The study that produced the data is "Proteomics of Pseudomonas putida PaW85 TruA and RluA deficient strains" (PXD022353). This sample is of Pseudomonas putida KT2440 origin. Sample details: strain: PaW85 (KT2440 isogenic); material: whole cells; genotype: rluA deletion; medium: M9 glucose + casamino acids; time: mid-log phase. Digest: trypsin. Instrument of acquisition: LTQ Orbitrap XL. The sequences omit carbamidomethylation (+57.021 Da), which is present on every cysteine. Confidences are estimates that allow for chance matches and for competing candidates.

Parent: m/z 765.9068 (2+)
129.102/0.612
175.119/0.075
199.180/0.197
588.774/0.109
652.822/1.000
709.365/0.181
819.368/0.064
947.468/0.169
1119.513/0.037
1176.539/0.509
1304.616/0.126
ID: LIKGGDKMQQQER
Probability: 0.50
Next best: LLKGGDKMQQQER (0.50)
Leucine and isoleucine cannot be told apart here.
Measured neutral mass: 1529.799 Da
Peak annotations (first sequence):
175.119	y1+
199.180	a2+
588.774	y10++
652.822	y11++
709.365	y12++
819.368	y6+
947.468	y7+
1119.513	y9+
1176.539	y10+